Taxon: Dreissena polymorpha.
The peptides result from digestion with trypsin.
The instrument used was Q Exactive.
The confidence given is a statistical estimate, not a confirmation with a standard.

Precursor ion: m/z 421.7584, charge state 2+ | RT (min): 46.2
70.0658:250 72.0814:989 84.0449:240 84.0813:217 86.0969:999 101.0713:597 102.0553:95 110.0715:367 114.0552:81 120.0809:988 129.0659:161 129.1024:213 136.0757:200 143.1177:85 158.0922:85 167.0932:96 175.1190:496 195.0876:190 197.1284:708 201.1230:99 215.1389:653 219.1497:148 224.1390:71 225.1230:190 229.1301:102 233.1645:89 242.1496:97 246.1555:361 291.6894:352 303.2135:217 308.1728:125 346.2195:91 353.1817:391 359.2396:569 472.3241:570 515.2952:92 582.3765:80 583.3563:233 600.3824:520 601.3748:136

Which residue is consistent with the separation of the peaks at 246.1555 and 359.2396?
The interval measures 113.0841 and matches leucine or isoleucine (L/I), residue mass 113.0841.

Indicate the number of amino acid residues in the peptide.
7 amino acid residues.

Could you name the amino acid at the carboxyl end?
Arginine [R].

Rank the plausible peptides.
EIQILAR (probable)

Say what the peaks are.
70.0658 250 unassigned
72.0814 989 unassigned
84.0449 240 Imm-E-H2O
84.0813 217 unassigned
86.0969 999 Imm-L/I
101.0713 597 Imm-Q
102.0553 95 a(1)
110.0715 367 unassigned
114.0552 81 unassigned
120.0809 988 unassigned
129.0659 161 unassigned
129.1024 213 unassigned
136.0757 200 unassigned
143.1177 85 unassigned
158.0922 85 y(1)-NH3
167.0932 96 unassigned
175.1190 496 y(1)
195.0876 190 unassigned
197.1284 708 unassigned
201.1230 99 unassigned
215.1389 653 a(2)
219.1497 148 unassigned
224.1390 71 unassigned
225.1230 190 b(2)-H2O
229.1301 102 y(2)-NH3
233.1645 89 unassigned
242.1496 97 internal IQ
246.1555 361 y(2)
291.6894 352 unassigned
303.2135 217 unassigned
308.1728 125 unassigned
346.2195 91 unassigned
353.1817 391 b(3)-H2O
359.2396 569 y(3)
472.3241 570 y(4)
515.2952 92 unassigned
582.3765 80 unassigned
583.3563 233 y(5)-NH3
600.3824 520 y(5)
601.3748 136 unassigned